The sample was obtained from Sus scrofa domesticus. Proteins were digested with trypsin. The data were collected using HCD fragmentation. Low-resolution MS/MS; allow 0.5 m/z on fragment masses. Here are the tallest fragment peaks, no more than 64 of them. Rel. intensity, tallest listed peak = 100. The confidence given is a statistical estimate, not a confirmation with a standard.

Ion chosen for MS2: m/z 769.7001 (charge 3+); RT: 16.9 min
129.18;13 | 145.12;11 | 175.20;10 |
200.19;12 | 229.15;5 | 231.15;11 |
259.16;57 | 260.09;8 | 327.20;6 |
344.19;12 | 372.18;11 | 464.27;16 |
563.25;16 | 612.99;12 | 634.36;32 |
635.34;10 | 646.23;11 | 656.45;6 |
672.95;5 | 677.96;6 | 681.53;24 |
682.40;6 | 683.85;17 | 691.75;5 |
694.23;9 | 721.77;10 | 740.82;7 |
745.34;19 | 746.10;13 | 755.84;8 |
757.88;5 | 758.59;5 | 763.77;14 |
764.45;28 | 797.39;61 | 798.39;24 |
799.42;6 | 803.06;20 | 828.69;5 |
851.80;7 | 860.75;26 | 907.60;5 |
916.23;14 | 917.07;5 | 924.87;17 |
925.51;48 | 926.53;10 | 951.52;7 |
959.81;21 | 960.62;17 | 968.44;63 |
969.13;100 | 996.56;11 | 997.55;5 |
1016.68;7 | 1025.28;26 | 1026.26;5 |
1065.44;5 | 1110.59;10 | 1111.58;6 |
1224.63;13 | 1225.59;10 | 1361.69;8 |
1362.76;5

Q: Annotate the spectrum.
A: b2 = 145.12 | y1 = 175.20 | y2-NH3 = 229.15 | a3 = 231.15 | b3 = 259.16 | a4 = 344.19 | b4 = 372.18 | y4 = 464.27 | y5 = 563.25 | y11^2 = 612.99 | y6 = 634.36 | y6+i = 635.34 | y17^3 = 646.23 | b12^2 = 656.45 | y12^2 = 681.53 | b13^2 = 691.75 | y19^3 = 721.77 | y20^3 = 740.82 | y13^2 = 745.34 | b14^2 = 755.84 | precursor-H2O^3 = 763.77 | y7 = 797.39 | y7+i = 798.39 | y14^2 = 803.06 | y15^2 = 860.75 | y8-H2O = 907.60 | y16^2 = 924.87 | y8 = 925.51 | y8+i = 926.53 | y17^2 = 968.44 | y9 = 996.56 | y9+i = 997.55 | y18^2 = 1025.28 | b10-H2O = 1065.44 | y10 or y20^2 = 1110.59 | y11 = 1224.63 | y11+i = 1225.59 | y12 = 1361.69 | y12+i = 1362.76

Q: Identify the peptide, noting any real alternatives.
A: SGNLSEDDKHNNAKYAVSMAR
Estimated probability: 0.99

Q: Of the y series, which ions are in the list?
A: y1, y4, y5, y6, y7, y8, y9, y11, y12, y13, y14, y15, y16, y17, y18, y19 and y20.